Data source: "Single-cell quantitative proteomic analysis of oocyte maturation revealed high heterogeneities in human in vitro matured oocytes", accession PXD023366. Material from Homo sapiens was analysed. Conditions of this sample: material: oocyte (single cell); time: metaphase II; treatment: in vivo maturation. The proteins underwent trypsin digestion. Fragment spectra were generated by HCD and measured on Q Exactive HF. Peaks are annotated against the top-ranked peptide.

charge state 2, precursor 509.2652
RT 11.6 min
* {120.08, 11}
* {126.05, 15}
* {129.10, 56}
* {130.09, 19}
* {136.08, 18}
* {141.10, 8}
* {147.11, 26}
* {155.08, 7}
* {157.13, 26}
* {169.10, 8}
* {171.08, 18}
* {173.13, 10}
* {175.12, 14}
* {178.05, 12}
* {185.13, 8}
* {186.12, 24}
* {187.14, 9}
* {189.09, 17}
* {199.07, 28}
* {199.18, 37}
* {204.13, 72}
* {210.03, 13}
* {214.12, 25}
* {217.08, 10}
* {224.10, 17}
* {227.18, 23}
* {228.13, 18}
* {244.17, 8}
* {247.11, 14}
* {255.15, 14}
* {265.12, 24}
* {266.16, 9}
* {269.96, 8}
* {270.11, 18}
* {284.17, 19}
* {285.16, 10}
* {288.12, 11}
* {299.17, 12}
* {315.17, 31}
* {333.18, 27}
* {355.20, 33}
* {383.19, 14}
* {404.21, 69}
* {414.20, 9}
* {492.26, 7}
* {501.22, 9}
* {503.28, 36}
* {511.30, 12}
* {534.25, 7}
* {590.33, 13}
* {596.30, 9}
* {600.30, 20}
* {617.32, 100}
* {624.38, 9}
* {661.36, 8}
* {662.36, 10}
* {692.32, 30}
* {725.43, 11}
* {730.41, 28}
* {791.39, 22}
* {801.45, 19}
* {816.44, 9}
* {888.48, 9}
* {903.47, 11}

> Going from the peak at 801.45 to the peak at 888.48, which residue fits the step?
The distance between the peaks is 87.03, which fits the residue mass of serine (S), 87.03.

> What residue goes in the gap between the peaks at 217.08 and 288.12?
Observed difference: 71.04. Matching residue: alanine (A). Residue mass: 71.04.

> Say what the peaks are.
617.32 (y(6)); 204.13 (y(2)); 404.21 (y(4)); 129.10 (y(1)-H2O); 503.28 (y(5)); 315.17 (y(3)-H2O); 730.41 (y(7)); 199.07 (b(2)-H2O); 333.18 (y(3)); 147.11 (y(1)); 157.13 (internal AI-CO); 214.12 (internal NV); 186.12 (y(2)-H2O); 600.30 (y(6)-NH3); 130.09 (y(1)-NH3); 801.45 (y(8)); 270.11 (b(3)-H2O); 228.13 (internal IN); 189.09 (a(2)); 383.19 (b(4)-H2O); 299.17 (internal AIN); 288.12 (b(3)); 285.16 (internal NVA); 217.08 (b(2)); 414.20 (internal NVAE); 596.30 (b(6)-H2O); 888.48 (y(9)); 185.13 (internal AI)

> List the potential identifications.
ESAINVAEGK (99%)